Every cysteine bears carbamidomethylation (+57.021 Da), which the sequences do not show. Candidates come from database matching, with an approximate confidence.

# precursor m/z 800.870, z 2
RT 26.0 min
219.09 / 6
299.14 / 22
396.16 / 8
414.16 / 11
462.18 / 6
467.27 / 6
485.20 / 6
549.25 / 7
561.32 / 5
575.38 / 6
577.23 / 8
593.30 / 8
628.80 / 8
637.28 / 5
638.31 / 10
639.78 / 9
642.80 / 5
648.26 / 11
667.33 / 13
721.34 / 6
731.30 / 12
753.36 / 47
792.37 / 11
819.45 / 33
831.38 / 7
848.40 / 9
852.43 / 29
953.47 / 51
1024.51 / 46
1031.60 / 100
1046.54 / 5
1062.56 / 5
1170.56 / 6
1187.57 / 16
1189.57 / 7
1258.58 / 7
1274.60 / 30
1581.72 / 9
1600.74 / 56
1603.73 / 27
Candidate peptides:
  YYSYATVDTFNTR	99%
Modified residues: none
Molecular formula: C73H101N17O24
Theoretical neutral mass: 1599.7205 Da
Matched intensity: 57%
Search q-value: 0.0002
Fragment ions: y6 (753.36) | y7 (852.43) | y8 (953.47) | y9 (1024.51) | y10 (1187.57) | y11 (1274.60) | b3 (414.16) | b4 (577.23) | b5 (648.26) | b7 (848.40) | y10-NH3 (1170.56) | y11-H2O(2+) (628.80) | b3-H2O (396.16) | b6-H2O (731.30) | a2 (299.14) | prec-NH3(2+) (792.37) | prec (1600.74) | internal YSYA (485.20)

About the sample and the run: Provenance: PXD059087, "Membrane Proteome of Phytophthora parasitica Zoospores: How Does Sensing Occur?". The sample material stems from Phytophthora nicotianae. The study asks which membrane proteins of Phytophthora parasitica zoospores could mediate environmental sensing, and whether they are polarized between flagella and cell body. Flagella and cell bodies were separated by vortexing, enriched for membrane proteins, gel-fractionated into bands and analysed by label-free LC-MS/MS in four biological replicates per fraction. Conditions of this sample: material: zoospore flagella membrane fraction; time: zoospore stage; medium: V8 liquid medium, then 2% water agar for 7 days, zoospores released in water; extract: membrane-enriched (Mem-PER), SDS-PAGE gel band in-gel tryptic digest. Protein cleavage by trypsin. The instrument used was timsTOF Pro.